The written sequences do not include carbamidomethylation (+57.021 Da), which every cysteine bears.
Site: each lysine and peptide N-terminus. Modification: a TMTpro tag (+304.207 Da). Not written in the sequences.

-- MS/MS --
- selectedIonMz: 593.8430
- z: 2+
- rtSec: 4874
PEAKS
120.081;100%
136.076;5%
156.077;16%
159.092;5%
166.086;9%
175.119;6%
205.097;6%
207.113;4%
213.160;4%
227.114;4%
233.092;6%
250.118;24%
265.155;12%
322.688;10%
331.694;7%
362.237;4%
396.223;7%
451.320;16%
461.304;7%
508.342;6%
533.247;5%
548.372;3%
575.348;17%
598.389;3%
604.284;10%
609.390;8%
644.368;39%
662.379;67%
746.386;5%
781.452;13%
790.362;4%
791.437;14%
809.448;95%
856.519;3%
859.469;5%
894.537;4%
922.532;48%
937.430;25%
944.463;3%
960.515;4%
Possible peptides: {"GVNSFLVF": "near certain"}
Modified residues: only the fixed ones
Precursor error: -0.3 ppm
Matched intensity: 69%
Backbone bonds with an ion: 7 of 7
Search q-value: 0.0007
Protein match: Dihydropyrimidinase-related protein 4 (Dpysl4, O35098)
Observed mass: 1185.671 Da
Order not shown by the fragments: none
Assignments: 120.081: imm F | 166.086: y1+ | 213.160: internal LV | 265.155: y2+ | 362.237: b1+ | 461.304: b2+ | 575.348: b3+ | 644.368: b4-H2O+ | 662.379: b4+ | 781.452: a5+ | 791.437: b5-H2O+ | 809.448: b5+ | 894.537: a6+ | 922.532: b6+

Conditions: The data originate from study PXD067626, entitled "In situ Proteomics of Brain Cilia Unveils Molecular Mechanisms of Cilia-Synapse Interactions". Organism of origin: Mus musculus. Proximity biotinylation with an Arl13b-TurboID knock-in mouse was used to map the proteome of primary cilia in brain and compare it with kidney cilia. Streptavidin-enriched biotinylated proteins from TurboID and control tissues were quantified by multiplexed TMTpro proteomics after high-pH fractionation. Experimental condition: extract: streptavidin-enriched biotinylated proteins; fraction: fraction 9. Cleavage enzyme: trypsin. Fragmentation was done with HCD.